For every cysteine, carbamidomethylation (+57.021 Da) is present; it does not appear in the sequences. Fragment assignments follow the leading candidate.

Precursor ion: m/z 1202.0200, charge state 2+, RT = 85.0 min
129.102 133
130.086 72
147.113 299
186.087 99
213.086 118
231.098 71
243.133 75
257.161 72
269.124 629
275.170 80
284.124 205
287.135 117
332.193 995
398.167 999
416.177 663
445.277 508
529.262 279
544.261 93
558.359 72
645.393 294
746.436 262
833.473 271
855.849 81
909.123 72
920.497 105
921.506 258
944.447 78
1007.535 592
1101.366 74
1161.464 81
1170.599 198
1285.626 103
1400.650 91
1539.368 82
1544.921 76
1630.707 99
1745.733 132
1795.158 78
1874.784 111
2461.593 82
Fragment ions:
147.113  y1 +K
275.170  y2 +Q
332.193  y3 +G
445.277  y4 +L
558.359  y5 +L
645.393  y6 +S
746.436  y7 +T
833.473  y8 +S
920.497  y9 +S
1007.535  y10 +S
1170.599  y11 +Y
1285.626  y12 +D
1400.650  y13 +D
1630.707  y15 +DD
1745.733  y16 +D
1874.784  y17 +E
186.087  b2 +[+43.0058]-AA
287.135  b3 +T
416.177  b4 +E
529.262  b5 +L
129.102  y1-H2O
130.086  y1-NH3
257.161  y2-H2O
269.124  b3-H2O
398.167  b4-H2O
213.086  internal TE-H2O
231.098  internal TE
243.133  internal EL
Rank 1: [+43.0058]-AATELEDDDDDYSSSTSLLGQK, 99%
Modifications: carbamylation on the N-terminus; Formula: C97H151N25O46; Calculated monoisotopic mass: 2402.0245 Da; Error: +0.4 ppm; Organism: Homo sapiens; Order not fixed by the main ion series: A1-A2

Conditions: The sample comes from Homo sapiens. The sample: method: Q Exactive. Fragmentation mode: HCD.